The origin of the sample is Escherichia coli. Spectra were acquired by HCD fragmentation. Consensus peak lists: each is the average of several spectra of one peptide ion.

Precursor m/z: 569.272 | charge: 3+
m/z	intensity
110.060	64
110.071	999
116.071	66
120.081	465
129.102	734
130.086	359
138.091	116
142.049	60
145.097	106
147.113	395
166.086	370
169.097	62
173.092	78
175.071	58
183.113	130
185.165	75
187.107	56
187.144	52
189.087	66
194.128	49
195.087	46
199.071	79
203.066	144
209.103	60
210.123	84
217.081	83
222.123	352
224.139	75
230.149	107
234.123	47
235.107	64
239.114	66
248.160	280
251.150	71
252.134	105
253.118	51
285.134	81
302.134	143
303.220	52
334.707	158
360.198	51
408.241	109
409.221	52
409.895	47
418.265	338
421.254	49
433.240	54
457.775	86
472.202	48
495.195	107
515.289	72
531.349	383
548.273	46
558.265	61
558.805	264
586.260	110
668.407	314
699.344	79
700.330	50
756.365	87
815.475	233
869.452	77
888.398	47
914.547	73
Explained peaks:
147.11 → y1
248.16 → y2
418.27 → y4
531.35 → y5
668.41 → y6
334.71 → y6^2
815.48 → y7
408.24 → y7^2
914.55 → y8
457.78 → y8^2
515.29 → y9^2
558.81 → y10^2
129.10 → y1-H2O
130.09 → y1-NH3
230.15 → y2-H2O
116.07 → y2-NH3^2
175.07 → int SD-CO
203.07 → int SD
251.15 → int HL
285.13 → int FH
302.13 → int SDV
421.25 → int HLGL
110.07 → immonium H
120.08 → immonium F
Top candidate: YMS[Phospho]KSDVFHLGLTK, probability 75%; else Y[Phospho]MSKSDVFHLGLTK, probability 20%
Positional isomers that this scan does not fully resolve.